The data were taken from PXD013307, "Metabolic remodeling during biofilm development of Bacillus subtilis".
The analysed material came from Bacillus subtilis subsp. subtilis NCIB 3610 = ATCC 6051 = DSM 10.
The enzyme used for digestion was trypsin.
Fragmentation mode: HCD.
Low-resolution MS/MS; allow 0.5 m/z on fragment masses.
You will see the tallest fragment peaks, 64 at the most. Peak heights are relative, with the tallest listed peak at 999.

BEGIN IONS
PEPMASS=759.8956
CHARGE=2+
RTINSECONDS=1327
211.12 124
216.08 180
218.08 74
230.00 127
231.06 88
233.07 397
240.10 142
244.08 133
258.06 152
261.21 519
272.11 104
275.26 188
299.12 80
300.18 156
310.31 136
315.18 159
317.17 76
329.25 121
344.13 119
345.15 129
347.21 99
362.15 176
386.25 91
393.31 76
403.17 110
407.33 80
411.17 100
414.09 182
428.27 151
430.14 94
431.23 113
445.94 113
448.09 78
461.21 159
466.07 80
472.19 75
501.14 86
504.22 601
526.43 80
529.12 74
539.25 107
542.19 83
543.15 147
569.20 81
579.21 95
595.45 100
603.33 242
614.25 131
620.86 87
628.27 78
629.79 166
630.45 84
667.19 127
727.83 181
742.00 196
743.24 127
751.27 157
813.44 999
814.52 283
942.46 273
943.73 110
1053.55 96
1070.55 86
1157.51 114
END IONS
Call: METSQEPLVTQKK
Assignment confidence: very strong, 99%
Close rivals: none
Mods: none
Precursor error: +0.5 ppm
Intensity explained: 49%
Bonds covered: 9 of 12
Protein match: Probable multidrug resistance protein YoeA (yoeA, O34474)
Protein positions: 1-13
Species: Bacillus subtilis
Measured neutral mass: 1517.777 Da
Order taken from the database: M1-E2, P7-L8
Fragment matches: y_7 (813.44), y_4 (504.22), b_2 (261.21), a_2 (233.07), y_7 13C (814.52), y_8 (942.46), y_5 (603.33), y_2 (275.26), b_3 (362.15), y_11++ (629.79), y_2-NH3 (258.06), b_3-H2O (344.13), y_10 (1157.51), b_4-H2O (431.23), y_3 (403.17), y_9-NH3 (1053.55), y_3-NH3 (386.25), y_9 (1070.55), y_7++ (407.33), y_8++ (472.19)